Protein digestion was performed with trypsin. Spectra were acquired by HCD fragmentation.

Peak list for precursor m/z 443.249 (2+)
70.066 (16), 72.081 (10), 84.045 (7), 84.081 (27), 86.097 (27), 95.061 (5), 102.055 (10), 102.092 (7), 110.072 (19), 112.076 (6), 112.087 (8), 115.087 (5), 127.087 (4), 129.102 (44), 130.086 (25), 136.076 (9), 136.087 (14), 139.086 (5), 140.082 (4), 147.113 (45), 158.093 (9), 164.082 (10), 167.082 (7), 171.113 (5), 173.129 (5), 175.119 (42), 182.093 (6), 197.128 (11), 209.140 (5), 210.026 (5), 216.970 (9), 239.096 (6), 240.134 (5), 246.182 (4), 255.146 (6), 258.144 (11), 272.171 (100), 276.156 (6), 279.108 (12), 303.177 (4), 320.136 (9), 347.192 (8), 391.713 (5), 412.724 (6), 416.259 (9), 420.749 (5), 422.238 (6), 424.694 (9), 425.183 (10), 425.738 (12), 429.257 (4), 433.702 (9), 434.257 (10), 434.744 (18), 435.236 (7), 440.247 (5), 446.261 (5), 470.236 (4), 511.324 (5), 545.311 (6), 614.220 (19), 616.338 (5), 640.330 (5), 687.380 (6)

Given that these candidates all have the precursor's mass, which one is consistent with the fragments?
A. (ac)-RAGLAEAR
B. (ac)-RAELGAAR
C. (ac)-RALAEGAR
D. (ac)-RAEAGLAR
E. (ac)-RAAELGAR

E
Totals of matched b and y ions: 4 for A, 4 for B, 5 for C, 6 for D and 8 for E.

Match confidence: 85%
Peak assignments: [(84.045, "immonium E-H2O"), (86.097, "immonium L/I"), (102.055, "immonium E"), (112.087, "immonium R-NH3"), (158.093, "y1-NH3+"), (175.119, "y1+"), (303.177, "y3+"), (347.192, "b7-H2O++"), (416.259, "y4+"), (434.744, "parent-NH3++"), (470.236, "b4+"), (545.311, "y5+"), (616.338, "y6+"), (640.330, "b6+"), (687.380, "y7+")]